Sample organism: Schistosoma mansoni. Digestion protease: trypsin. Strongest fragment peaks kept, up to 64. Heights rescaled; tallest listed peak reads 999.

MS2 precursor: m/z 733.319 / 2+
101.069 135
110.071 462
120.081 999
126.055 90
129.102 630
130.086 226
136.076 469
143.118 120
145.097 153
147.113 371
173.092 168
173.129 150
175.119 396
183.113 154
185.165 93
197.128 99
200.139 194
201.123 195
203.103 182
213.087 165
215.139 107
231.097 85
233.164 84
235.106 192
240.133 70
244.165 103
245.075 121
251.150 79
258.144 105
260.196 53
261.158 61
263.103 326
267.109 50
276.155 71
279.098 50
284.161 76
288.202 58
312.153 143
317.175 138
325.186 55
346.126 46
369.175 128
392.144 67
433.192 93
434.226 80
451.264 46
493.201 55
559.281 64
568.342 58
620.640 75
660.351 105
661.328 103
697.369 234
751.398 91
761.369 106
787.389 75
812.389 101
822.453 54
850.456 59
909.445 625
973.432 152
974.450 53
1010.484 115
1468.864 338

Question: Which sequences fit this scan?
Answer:
1) FDETPDYM[Oxidation]YLR [99%]

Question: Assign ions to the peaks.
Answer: 120.081 immonium F, 909.445 y7-CH4SO, 136.076 immonium Y, 175.119 y1, 263.103 b2, 697.369 y5-CH4SO, 235.106 a2, 973.432 y7, 761.369 y5, 812.389 y6-CH4SO, 392.144 b3, 288.202 y2, 451.264 y3, 346.126 int(DET)

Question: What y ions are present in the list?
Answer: y1, y2, y3, y5 and y7.